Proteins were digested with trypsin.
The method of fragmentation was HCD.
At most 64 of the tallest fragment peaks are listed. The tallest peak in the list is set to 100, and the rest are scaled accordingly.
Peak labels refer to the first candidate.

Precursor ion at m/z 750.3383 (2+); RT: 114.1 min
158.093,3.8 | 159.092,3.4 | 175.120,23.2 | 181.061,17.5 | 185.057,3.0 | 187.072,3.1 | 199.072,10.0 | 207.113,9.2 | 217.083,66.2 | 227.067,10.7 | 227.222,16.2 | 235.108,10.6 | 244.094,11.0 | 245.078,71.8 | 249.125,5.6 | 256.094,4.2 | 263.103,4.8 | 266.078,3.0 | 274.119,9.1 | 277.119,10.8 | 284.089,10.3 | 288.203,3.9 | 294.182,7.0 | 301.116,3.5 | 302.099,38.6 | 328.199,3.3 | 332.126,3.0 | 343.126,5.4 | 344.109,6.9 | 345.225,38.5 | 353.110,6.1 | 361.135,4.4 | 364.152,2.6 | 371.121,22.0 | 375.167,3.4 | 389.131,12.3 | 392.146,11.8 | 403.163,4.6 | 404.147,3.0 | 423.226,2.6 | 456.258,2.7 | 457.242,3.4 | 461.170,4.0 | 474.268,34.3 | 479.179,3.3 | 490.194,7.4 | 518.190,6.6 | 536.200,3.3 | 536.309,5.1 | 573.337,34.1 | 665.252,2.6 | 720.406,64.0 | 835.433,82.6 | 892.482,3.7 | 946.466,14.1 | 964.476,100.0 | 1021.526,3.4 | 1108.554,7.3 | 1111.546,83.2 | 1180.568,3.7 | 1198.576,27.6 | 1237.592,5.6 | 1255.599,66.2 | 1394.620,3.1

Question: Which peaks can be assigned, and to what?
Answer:
175.120 → y(1)+
288.203 → y(2)+
345.225 → y(3)+
474.268 → y(4)+
573.337 → y(5)+
720.406 → y(6)+
835.433 → y(7)+
964.476 → y(8)+
1111.546 → y(9)+
1198.576 → y(10)+
1255.599 → y(11)+
245.078 → b(2)+
302.099 → b(3)+
389.131 → b(4)+
536.200 → b(5)+
158.093 → y(1)-NH3+
328.199 → y(3)-NH3+
456.258 → y(4)-H2O+
457.242 → y(4)-NH3+
946.466 → y(8)-H2O+
1180.568 → y(10)-H2O+
1237.592 → y(11)-H2O+
227.067 → b(2)-H2O+
284.089 → b(3)-H2O+
371.121 → b(4)-H2O+
518.190 → b(5)-H2O+
217.083 → a(2)+
361.135 → a(4)+
187.072 → internal Q[Deamidated]G
207.113 → internal SF-CO
235.108 → internal SF
249.125 → internal FE-CO
263.103 → internal DF
277.119 → internal FE
364.152 → internal SFE
392.146 → internal FED
479.179 → internal SFED

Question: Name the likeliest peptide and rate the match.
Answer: DQ[Deamidated]GSFEDFVEGLR (prob. 95%)

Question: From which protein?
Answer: Myosin light polypeptide 6 isoform X1 (myl6, F1QWU4), residues 82 to 94.

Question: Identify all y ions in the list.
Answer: y1, y2, y3, y4, y5, y6, y7, y8, y9, y10 and y11.